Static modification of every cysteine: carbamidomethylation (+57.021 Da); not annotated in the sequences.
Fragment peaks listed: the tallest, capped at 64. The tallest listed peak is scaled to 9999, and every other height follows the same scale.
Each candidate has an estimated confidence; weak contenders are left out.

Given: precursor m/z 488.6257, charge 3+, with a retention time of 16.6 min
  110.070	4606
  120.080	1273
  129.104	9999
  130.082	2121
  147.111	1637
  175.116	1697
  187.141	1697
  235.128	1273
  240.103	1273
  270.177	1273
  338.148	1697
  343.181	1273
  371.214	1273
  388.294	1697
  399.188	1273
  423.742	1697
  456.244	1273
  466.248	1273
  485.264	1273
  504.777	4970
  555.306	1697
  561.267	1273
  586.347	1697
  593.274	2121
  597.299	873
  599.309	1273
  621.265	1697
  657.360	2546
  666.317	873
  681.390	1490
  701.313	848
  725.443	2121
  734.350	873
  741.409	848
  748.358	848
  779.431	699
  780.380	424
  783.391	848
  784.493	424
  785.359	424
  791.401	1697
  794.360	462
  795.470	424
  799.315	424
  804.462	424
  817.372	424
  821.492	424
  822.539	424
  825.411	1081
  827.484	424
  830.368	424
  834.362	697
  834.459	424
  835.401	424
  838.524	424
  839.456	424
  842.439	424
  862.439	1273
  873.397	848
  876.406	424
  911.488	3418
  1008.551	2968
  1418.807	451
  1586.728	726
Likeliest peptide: IKLTPGEEAHLKK - very strong
Calculated mass: 1462.8508 Da
Precursor error: +3.1 ppm
Explained intensity: 43%
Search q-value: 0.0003
Source protein: L-lactate dehydrogenase (LDHAL6B, G1TZK5)
Protein positions: 352-364
Stretches of unproven order: I1-L3, G6-E7, E8-H10, L11-K12
Matched peaks: 110.070 = imm H, 129.104 = y(1)-H2O, 147.111 = y(1), 338.148 = internal EAH, 388.294 = y(3), 456.244 = y(8)^2+, 504.777 = y(9)^2+, 555.306 = y(10)^2+, 621.265 = internal PGEEAH, 725.443 = y(6), 911.488 = y(8), 1008.551 = y(9)

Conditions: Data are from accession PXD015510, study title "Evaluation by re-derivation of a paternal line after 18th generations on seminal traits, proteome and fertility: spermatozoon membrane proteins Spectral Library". Taxonomy: Oryctolagus cuniculus cuniculus. Sample conditions: strain: paternal line R; material: spermatozoa. Protease used: trypsin. MS/MS acquired on TripleTOF 5600.